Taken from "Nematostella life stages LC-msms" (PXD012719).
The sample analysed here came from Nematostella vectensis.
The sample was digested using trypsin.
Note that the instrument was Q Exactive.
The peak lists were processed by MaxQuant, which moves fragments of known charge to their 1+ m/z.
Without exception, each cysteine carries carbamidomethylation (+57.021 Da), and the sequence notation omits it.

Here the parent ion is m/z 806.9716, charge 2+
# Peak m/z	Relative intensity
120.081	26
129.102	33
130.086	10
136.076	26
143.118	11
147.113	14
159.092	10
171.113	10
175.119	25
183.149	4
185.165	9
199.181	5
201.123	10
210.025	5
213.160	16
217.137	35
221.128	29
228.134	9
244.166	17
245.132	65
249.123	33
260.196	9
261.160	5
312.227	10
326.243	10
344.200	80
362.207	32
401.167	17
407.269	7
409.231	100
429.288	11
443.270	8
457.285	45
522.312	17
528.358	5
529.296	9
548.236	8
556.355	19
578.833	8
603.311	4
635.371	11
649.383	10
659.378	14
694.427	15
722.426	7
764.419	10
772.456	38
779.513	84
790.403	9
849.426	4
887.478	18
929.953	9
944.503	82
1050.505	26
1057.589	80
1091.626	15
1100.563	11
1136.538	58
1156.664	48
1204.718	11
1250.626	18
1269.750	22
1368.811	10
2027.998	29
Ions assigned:
  175.12 y(1) +R
  409.23 y(3) +PH
  522.31 y(4) +I
  659.38 y(5) +H
  772.46 y(6) +L
  887.48 y(7) +D
  944.50 y(8) +G
  1057.59 y(9) +L
  529.30 y(9)^2
  1156.66 y(10) +V
  578.83 y(10)^2
  1269.75 y(11) +L
  635.37 y(11)^2
  1368.81 y(12) +V
  245.13 b(2) +ML
  344.20 b(3) +V
  457.29 b(4) +L
  556.36 b(5) +V
  1091.63 b(10)
  1204.72 b(11) +I
  217.14 a(2)
  429.29 a(4)
  528.36 a(5)
  143.12 internal LG-CO
  171.11 internal LG
  185.17 internal LV-CO
  213.16 internal LV
  312.23 internal VLV
  326.24 internal LVL
Sequence: MLVLVLGDLHIPHR [almost certain, 99%]
Elemental formula: C74H125N21O17S
Calculated monoisotopic mass: 1611.9283 Da
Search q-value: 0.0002
Protein: Vacuolar protein sorting-associated protein 29 (NEMVEDRAFT_v1g182326, A7RV73)
Protein's organism: Nematostella vectensis
Precursor neutral mass: 1611.929 Da
Order taken from the database: M1-L2, P12-H13